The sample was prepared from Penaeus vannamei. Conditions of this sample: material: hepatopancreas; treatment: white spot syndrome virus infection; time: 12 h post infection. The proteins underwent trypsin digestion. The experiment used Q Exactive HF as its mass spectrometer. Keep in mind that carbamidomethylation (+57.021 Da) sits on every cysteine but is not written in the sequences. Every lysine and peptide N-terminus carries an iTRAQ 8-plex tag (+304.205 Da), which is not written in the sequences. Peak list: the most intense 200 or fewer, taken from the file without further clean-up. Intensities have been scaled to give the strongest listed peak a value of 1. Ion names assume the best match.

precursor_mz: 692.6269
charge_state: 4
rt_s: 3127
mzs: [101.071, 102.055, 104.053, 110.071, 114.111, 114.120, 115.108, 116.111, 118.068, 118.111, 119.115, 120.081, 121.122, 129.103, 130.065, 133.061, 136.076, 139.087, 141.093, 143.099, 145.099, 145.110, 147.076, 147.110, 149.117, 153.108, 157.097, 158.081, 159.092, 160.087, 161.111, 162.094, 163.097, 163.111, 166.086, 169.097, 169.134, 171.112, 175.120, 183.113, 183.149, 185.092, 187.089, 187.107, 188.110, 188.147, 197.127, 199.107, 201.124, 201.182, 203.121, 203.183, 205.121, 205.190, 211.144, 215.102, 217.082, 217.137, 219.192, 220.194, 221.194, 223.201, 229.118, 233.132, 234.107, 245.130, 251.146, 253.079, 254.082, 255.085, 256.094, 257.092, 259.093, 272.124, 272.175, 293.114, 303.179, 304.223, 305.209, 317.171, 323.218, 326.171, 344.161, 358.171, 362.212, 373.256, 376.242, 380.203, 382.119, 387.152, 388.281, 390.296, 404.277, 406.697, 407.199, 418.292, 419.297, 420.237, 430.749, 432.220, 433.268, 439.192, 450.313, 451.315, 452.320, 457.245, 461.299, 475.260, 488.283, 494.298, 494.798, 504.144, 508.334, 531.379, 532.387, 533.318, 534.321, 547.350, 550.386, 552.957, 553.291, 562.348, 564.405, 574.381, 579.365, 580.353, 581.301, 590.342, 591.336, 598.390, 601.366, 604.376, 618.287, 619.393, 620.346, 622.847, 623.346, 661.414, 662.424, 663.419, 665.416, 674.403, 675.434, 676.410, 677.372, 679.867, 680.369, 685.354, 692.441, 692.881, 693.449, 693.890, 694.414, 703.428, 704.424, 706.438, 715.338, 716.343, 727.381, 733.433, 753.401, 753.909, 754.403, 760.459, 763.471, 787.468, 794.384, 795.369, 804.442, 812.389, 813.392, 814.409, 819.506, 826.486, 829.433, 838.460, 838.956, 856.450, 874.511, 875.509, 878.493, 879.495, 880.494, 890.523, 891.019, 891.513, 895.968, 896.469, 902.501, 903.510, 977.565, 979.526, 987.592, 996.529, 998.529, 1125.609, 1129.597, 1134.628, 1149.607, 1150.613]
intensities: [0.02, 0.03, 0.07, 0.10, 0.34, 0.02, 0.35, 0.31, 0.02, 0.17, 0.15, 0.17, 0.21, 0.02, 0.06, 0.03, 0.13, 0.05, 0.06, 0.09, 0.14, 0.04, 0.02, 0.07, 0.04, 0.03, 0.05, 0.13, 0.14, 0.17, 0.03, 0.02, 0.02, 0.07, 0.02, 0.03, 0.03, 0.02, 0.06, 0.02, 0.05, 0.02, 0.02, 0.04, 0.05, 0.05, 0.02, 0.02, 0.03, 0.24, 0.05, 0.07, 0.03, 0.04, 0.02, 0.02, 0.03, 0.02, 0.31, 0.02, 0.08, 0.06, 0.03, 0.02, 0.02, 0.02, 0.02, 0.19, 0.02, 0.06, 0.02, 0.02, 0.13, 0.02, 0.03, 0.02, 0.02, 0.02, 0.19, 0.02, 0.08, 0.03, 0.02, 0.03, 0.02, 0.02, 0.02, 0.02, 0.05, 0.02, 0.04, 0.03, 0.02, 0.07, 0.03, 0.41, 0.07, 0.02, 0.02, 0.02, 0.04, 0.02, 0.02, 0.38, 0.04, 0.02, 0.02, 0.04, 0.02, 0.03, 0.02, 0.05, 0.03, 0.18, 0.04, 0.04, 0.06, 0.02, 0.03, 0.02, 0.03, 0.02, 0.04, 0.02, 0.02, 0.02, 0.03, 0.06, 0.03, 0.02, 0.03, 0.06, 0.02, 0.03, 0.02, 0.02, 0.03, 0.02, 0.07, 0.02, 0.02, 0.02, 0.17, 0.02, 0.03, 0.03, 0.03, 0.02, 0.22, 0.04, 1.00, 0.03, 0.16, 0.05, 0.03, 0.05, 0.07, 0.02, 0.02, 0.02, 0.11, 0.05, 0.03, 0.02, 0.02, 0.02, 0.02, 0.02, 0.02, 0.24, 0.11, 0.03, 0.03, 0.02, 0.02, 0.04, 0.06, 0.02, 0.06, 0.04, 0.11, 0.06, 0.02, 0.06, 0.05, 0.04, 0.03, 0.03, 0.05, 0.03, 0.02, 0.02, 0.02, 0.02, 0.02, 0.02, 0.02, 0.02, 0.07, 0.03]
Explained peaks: y1 +R 175.12, y3 +GA 303.18, y4 +E 432.22, y6 +GE 618.29, y7 +P 715.34, y7 2+ 358.17, y8 +P 812.39, y8 2+ 406.70, y9 2+ +K 622.85, y10 2+ +N 679.87, y11 2+ +F 753.40, y13 2+ +GI 838.46, y14 2+ +D 895.97, b1 +I 418.29, b2 +L 531.38, b3 +M 662.42, b4 +T 763.47, b5 +D 878.49, b6 +V 977.57, b8 +DG 1149.61, y8-H2O 794.38, y8-NH3 795.37, a1 390.30, int VDG 272.12, int DVDG 387.15, int FNK 694.41, imm. E 102.06, imm. M 104.05, tag reporter 114.11, tag reporter 114.12, tag reporter 115.11, tag reporter 116.11, tag reporter 118.11, tag reporter 119.12, tag reporter 121.12, y8 2+ M+1 407.20, b1 M+1 419.30, b2 M+1 532.39, y9 2+ M+1 623.35, y10 2+ M+1 680.37, y7 M+1 716.34, y11 2+ M+1 753.91, y8 M+1 813.39, y13 2+ M+1 838.96, b5 M+1 879.50, b5 M+2 880.49, y14 2+ M+1 896.47, b8 M+1 1150.61
ID: ILMTDVDGIFNKPPGEEGAR
Probability: 99%
Other contenders: none close
Mods: only the fixed ones | Calculated monoisotopic mass: 2766.4836 Da | Error: -1.8 ppm | Share of listed intensity explained: 34% | From protein: Pyrroline-5-carboxylate synthetase (C7M84_005978, A0A3R7SUC6) | Position in protein: 322-341 | Organism: Penaeus vannamei | Measured neutral mass: 2766.478 Da | Specificity: one end was not made by the enzyme